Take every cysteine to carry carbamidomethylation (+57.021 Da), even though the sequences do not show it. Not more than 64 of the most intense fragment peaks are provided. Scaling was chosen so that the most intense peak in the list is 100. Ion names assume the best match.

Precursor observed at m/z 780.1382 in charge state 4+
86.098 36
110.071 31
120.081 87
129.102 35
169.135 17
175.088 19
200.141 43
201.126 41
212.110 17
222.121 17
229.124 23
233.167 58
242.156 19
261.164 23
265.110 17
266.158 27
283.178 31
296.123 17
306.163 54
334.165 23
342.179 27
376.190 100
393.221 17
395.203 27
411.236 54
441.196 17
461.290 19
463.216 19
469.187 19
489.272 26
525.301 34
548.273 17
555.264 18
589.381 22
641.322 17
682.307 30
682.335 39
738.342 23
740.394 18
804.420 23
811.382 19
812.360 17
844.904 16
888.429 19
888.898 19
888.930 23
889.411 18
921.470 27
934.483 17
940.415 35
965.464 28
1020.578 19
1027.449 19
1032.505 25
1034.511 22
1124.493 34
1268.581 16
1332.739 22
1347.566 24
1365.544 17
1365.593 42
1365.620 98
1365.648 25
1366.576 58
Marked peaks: b3 376.190, Imm-F 120.081, a2 233.167, internal PGKQ 411.236, y13 1365.593, Imm-L/I 86.098, y8 940.415, y10 1124.493, internal PGK 283.178, y6 682.307, y3 395.203, b4 489.272, y13-H2O 1347.566, b2 261.164, y17^2+ M+1 888.930, y14-H2O^2+ 738.342, y15^2+ 811.382, y17^2+ 888.429, y9 1027.449
Peptide call: FLDIPVSLQVTEPGKQPSGPSEESAEGYR, probability 0.90
Modifications: none
Chemical formula: C137H213N35O48
Precursor error: -2.1 ppm
Share of listed intensity explained: 38%
Backbone bonds with an ion: 11 of 28
Precursor neutral mass: 3116.524 Da

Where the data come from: The sample originates from Homo sapiens. Deep single-shot proteome profiling of a human induced pluripotent stem cell line using a two-meter monolithic silica C18 capillary column without prefractionation. There are no experimental groups; runs appear to be repeated analyses of three samples. Digestion of the proteins employed trypsin. The mass spectrometer was TripleTOF 5600.